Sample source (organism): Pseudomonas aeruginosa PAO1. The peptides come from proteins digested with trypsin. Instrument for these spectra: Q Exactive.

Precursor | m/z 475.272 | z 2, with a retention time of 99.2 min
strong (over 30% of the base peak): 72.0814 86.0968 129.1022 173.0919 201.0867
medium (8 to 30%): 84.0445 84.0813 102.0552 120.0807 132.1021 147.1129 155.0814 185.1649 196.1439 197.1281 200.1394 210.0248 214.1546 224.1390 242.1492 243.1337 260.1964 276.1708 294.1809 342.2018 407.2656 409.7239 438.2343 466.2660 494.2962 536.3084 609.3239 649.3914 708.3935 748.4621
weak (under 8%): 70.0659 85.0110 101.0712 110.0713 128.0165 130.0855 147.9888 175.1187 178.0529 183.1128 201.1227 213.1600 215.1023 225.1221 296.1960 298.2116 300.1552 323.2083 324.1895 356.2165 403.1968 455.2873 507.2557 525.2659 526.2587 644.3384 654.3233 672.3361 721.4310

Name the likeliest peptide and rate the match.
1) QLVDSFKI (99%)

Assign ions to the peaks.
132.1021: y1
260.1964: y2
407.2656: y3
494.2962: y4
609.3239: y5
708.3935: y6
242.1492: b2
409.7239: b7++
224.1390: b2-H2O
225.1221: b2-NH3
323.2083: b3-H2O
324.1895: b3-NH3
438.2343: b4-H2O
525.2659: b5-H2O
672.3361: b6-H2O
101.0712: a1
214.1546: a2
466.2660: precursor-H2O++
72.0814: immonium V
84.0445: immonium Q-NH3
84.0813: immonium K-NH3
86.0968: immonium L/I
120.0807: immonium F